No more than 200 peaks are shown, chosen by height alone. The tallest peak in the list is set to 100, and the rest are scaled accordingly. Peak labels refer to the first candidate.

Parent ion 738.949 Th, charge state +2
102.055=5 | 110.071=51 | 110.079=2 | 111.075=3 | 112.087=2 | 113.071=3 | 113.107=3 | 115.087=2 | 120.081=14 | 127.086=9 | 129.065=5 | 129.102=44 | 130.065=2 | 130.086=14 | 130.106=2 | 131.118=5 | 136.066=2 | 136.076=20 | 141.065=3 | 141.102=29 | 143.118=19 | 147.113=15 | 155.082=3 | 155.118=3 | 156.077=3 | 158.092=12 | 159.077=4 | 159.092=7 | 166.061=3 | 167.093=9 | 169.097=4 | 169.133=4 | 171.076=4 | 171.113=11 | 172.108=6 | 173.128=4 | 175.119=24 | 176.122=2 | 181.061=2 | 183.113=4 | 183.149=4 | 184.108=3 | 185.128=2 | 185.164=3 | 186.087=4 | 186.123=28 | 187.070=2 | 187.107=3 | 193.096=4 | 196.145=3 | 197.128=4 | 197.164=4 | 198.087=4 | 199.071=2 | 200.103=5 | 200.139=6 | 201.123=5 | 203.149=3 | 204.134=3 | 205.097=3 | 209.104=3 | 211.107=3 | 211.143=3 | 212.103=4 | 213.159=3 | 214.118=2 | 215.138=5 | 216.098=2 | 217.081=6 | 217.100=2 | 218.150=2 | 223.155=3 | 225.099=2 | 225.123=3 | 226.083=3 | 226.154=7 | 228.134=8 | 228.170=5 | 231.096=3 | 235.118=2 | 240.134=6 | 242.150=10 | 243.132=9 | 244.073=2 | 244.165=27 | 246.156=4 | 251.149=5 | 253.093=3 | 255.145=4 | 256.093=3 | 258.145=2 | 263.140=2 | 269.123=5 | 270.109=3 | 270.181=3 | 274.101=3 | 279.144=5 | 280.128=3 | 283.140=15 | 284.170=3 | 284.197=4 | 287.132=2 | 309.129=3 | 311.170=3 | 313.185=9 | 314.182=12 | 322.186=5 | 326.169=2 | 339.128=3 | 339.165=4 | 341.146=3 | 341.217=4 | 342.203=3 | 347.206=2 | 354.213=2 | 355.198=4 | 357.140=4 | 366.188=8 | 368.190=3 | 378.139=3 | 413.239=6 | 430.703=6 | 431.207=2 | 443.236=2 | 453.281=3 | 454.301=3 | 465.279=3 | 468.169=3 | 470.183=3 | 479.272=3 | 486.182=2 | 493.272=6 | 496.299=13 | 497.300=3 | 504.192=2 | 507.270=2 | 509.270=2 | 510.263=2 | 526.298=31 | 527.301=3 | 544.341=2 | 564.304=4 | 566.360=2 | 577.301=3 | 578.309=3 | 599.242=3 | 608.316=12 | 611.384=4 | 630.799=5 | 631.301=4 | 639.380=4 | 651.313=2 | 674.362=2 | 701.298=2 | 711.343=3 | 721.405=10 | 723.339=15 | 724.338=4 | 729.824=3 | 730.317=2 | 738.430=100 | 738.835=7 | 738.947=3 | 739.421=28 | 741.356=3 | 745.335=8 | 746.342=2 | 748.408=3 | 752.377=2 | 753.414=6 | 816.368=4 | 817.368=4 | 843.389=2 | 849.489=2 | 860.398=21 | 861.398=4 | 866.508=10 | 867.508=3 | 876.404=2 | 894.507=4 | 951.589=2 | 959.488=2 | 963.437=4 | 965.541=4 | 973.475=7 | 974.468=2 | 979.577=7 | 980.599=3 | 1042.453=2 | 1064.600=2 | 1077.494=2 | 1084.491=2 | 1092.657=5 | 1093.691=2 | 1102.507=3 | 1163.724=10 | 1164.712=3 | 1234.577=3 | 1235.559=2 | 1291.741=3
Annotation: y1 +K = 147.113, y2 +P = 244.165, y5 +PGQ = 526.298, y6 +L = 639.380, y8 +LN = 866.508, b1 +(cam)-K = 186.123, b2 +Q = 314.182, b5 +ALI = 611.384, b8 +LNL = 951.589, y1-H2O = 129.102, y1-NH3 = 130.086, y2-H2O = 226.154, y3-H2O = 354.213, y3-NH3 = 355.198, y5-NH3 = 509.270, y8-NH3 = 849.489, b3-NH3 = 368.190, p^2+ = 738.947, int. PGQ = 283.140, int. QAL = 313.185, int. ILN = 341.217, int. LILN = 454.301, y1-H2O isotope = 130.106, y5 isotope = 527.301, y8 isotope = 867.508
Sequences that fit:
1. (cam)-KQALILNLPGQPK | 0.55
2. K(cam)QALILNLPGQPK | 0.30
Localization is not certain.
Protein: Molybdopterin adenylyltransferase (mog, P0AF04)
Protein positions: 125-137
Taxon: Escherichia coli
Neutral mass: 1475.883 Da

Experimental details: The sample was taken from Escherichia coli. Protein digestion was performed with trypsin. Data were collected with HCD fragmentation on Q Exactive.